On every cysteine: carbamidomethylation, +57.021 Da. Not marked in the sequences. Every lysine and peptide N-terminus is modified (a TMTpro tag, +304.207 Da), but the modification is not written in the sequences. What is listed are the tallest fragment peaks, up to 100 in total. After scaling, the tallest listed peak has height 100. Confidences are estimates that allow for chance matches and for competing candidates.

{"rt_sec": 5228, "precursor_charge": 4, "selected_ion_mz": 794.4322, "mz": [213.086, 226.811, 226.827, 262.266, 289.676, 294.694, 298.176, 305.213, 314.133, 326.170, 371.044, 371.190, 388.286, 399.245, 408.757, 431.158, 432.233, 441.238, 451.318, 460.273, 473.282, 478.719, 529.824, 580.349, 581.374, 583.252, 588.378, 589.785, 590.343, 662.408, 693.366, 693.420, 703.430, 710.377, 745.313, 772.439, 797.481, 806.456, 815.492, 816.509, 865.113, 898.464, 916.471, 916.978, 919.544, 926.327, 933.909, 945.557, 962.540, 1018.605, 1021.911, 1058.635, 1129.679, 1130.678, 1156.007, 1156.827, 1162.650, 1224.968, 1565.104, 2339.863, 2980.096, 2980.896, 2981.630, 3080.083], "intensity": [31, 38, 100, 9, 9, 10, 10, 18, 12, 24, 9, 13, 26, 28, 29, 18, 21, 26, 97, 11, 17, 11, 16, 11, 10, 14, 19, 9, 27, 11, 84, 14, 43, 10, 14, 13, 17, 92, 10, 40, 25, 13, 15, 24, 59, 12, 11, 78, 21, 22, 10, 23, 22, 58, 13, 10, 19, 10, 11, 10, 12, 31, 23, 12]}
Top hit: SSVDILVPDLPESVADATVATW(ox)HK
Confidence: weak
Neutral mass: 3173.700 Da
Marked peaks: 294.694 [y2²⁺] | 305.213 [whole tag] | 314.133 [int PES] | 326.170 [int PDL] | 451.318 [y1] | 588.378 [y2] | 693.366 [b4] | 710.377 [y10²⁺] | 772.439 [y3-H2O] | 806.456 [b5] | 916.471 [y14²⁺] | 916.978 [y14²⁺+i] | 919.544 [b6] | 962.540 [y5] | 1018.605 [b7] | 1162.650 [y7]

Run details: Proteins were digested with trypsin. The mass spectrometer used for acquisition was Orbitrap Fusion Lumos.